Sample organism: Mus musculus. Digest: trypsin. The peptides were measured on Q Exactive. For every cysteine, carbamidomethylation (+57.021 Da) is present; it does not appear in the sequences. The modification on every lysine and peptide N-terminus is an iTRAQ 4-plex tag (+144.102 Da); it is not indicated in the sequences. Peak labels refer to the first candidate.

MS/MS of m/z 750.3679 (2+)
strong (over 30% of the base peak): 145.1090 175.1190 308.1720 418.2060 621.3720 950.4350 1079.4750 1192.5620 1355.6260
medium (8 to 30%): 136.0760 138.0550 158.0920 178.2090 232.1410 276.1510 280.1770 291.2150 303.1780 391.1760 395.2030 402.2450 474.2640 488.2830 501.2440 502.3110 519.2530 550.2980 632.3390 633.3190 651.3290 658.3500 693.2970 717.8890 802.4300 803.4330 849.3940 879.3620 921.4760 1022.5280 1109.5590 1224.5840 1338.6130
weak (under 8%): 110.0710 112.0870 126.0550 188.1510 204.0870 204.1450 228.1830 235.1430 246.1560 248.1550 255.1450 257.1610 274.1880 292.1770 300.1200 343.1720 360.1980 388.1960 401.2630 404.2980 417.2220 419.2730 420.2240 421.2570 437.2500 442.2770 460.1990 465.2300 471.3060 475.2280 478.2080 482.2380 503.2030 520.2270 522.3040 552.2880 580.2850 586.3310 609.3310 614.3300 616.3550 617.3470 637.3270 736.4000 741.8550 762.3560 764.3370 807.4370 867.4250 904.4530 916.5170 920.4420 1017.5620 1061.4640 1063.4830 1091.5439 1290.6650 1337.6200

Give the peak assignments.
175.1190: y1 +R
274.1880: y2 +V
437.2500: y3 +Y
621.3720: y5 +AL
736.4000: y6 +D
807.4370: y7 +A
921.4760: y8 +N
1022.5280: y9 +T
1109.5590: y10 +S
1224.5840: y11 +D
276.1510: b1 +M
391.1760: b2 +D
478.2080: b3 +S
693.2970: b5 +TN
764.3370: b6 +A
879.3620: b7 +D
1063.4830: b9 +AL
158.0920: y1-17
257.1610: y2-17
420.2240: y3-17
904.4530: y8-17
1091.5439: y10-18
460.1990: b3-18
248.1550: a1
741.8550: precursor-17^2
112.0870: imm. R-17
136.0760: imm. Y
145.1090: intact tag

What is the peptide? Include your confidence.
MDSTNADALYVR, near certain, 99%

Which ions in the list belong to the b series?
b1, b2, b3, b5, b6, b7 and b9.

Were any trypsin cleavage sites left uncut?
No site was missed.